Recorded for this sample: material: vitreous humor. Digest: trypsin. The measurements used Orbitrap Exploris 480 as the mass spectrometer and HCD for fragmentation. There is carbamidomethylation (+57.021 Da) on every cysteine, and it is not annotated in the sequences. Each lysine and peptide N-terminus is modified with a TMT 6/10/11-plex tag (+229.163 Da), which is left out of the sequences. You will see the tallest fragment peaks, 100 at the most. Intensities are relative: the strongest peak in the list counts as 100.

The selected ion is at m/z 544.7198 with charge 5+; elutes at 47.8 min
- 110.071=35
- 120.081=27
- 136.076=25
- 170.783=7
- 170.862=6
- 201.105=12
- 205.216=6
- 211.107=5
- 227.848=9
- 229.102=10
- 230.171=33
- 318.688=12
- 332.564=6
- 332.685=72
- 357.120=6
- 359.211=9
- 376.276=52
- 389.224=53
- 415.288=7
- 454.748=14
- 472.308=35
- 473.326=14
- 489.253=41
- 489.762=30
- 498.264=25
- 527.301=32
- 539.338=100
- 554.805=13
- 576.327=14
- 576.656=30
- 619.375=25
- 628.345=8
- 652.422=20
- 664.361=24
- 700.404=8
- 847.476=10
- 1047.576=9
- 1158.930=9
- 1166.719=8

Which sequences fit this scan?
EPAHLMSLFGGKPMIIYK, 0.99

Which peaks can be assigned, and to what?
Imm-H 110.071; Imm-F 120.081; Imm-Y 136.076; internal PM-CO 201.105; internal PM 229.102; tag ion 230.171; b4²⁺ 332.685; b1 359.211; y1 376.276; b5²⁺ 389.224; internal GK 415.288; b6²⁺ 454.748; internal GGK 472.308; b7-H2O²⁺ 489.253; b7²⁺ 498.264; b3 527.301; y2 539.338; b8²⁺ 554.805; b12³⁺ 576.327; internal FGGK 619.375; b9²⁺ 628.345; y3 652.422; b4 664.361

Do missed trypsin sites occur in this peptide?
Zero missed sites.

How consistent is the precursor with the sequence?
m/z calculated: 544.7187. Resulting error: +1.9 ppm.